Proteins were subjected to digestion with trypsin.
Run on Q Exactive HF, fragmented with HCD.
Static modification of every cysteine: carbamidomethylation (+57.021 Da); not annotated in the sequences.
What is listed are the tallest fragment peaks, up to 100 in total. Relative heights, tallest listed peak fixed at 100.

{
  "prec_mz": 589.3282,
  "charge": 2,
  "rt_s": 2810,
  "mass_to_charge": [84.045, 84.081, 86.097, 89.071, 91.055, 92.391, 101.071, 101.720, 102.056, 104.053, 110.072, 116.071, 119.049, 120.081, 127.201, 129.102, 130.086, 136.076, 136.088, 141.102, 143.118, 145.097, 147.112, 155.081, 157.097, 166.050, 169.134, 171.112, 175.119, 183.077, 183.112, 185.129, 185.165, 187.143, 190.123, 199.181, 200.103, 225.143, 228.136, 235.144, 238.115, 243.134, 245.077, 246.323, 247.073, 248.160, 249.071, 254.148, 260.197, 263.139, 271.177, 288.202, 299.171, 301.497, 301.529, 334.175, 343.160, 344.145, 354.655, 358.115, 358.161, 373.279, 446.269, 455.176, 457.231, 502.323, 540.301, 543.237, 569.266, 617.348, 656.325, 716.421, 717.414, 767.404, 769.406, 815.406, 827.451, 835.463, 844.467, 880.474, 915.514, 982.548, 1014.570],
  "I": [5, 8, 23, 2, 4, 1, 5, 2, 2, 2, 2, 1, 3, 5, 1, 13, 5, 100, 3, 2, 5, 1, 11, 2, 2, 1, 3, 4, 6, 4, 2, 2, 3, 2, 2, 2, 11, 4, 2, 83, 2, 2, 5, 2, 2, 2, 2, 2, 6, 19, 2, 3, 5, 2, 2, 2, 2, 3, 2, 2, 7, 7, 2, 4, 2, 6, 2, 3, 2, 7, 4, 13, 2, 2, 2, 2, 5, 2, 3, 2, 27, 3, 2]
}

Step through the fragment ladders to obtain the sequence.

Precursor m/z 589.3282 at 2+ works out to 1176.642 Da neutral mass.

With water plus a proton (19.018) as the starting point, the y ladder from the C-terminus reads:
y1 147.112: +128.094 = K
y2 260.197: +113.085 = L/I
y3 373.279: +113.082 = L/I
y4 502.323: +129.044 = E
y5 617.348: +115.025 = D
y6 716.421: +99.073 = V
y7 844.467: +128.046 = Q
y8 915.514: +71.047 = A
y9 1014.570: +99.056 = V
Beyond the last y ion, up to the whole peptide (MH+): 163.08 = Y

b series read N-terminus first; origin at a proton (1.007):
b2 263.139: +262.132 = a gap that may be V + Y (this step gives no order)
b3 334.175: +71.036 = A

Record: peptide YVAQVDELLK, matched; mass 1176.639 Da, calculated. The steps do not tell L from I, so the letters chosen there are not shown by the ladders.

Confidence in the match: very high
Fragment assignments:
147.112 y1+
260.197 y2+
373.279 y3+
502.323 y4+
617.348 y5+
716.421 y6+
844.467 y7+
915.514 y8+
1014.570 y9+
263.139 b2+
334.175 b3+
129.102 y1-H2O+
130.086 y1-NH3+
827.451 y7-NH3+
235.144 a2+
143.118 int VA-CO
171.112 int VA
200.103 int AQ
228.136 int QV
243.134 int EL
245.077 int DE
299.171 int VAQ
343.160 int QVD
344.145 int VDE
358.161 int DEL
457.231 int VDEL
84.045 immonium E-H2O
84.081 immonium K-NH3
86.097 immonium L/I
101.071 immonium Q
102.056 immonium E
136.076 immonium Y